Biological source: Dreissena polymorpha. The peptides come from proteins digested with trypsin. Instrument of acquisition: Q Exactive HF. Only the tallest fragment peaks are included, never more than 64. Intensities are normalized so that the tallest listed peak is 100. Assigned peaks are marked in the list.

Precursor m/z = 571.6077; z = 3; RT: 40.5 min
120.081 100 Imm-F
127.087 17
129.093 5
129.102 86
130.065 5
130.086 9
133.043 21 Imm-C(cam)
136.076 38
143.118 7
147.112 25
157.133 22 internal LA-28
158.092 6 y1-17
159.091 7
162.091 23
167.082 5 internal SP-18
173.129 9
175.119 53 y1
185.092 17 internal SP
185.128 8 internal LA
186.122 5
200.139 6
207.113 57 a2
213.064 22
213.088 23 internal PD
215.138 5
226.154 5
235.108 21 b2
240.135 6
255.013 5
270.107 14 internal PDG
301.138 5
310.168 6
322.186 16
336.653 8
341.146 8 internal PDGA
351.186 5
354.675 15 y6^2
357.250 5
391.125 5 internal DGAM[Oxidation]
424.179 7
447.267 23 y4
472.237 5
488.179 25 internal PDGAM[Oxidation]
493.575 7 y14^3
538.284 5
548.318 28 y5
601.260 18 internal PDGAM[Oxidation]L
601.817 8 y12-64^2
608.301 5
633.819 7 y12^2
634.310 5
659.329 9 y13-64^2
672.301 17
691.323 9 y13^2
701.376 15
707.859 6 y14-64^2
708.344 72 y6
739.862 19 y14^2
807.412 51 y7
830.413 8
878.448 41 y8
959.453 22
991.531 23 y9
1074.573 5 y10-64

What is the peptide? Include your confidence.
FSPDGAM[Oxidation]LAVC[Carbamidomethyl]TGSKR
Probability correct: 0.99